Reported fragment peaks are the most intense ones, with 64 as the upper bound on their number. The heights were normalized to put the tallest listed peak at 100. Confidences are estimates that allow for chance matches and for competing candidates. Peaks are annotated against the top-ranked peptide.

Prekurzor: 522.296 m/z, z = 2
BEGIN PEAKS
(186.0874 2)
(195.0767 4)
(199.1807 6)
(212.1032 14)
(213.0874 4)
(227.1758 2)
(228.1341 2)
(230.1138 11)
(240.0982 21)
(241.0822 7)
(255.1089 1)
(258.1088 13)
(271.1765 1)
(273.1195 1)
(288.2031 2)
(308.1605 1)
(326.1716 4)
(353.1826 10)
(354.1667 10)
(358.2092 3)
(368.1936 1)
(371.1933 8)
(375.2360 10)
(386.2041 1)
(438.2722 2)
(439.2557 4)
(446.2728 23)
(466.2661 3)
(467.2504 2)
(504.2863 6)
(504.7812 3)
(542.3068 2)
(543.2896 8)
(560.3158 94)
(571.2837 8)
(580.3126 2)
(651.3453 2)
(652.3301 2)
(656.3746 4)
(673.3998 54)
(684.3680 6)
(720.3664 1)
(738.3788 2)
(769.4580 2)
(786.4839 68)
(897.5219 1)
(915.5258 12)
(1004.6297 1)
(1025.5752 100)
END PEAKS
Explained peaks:
y2+: 288.2031
y3+: 375.2360
y4+: 446.2728
y5+: 560.3158
y6+: 673.3998
y7+: 786.4839
y8+: 915.5258
b2+: 258.1088
b3+: 371.1933
y2-NH3+: 271.1765
y3-NH3+: 358.2092
y5-H2O+: 542.3068
y5-NH3+: 543.2896
y6-NH3+: 656.3746
y7-NH3+: 769.4580
y8-H2O+: 897.5219
b2-H2O+: 240.0982
b2-NH3+: 241.0822
b3-H2O+: 353.1826
b3-NH3+: 354.1667
b4-H2O+: 466.2661
b4-NH3+: 467.2504
b5-H2O+: 580.3126
b6-H2O+: 651.3453
b6-NH3+: 652.3301
b7-H2O+: 738.3788
a2+: 230.1138
internal NA: 186.0874
internal LI-CO: 199.1807
internal LI: 227.1758
internal IN: 228.1341
internal NAS-H2O: 255.1089
internal NAS: 273.1195
internal INAS: 386.2041
Peptide: QELINASIR
Probability: 99%
Runners-up: none
PTMs: none
Theoretical neutral mass: 1042.5771 Da
Matched intensity: 71%
Bonds covered: 7 of 8
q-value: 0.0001
Organism: Saccharomyces cerevisiae

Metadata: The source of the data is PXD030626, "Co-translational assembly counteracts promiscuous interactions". The analysed material came from Saccharomyces cerevisiae. The sample: material: affinity pull-down eluate. The protease used was trypsin. Measurements were performed with Orbitrap Fusion Lumos as the instrument. Fragment peaks have been charge-reduced to 1+ wherever their charge could be determined.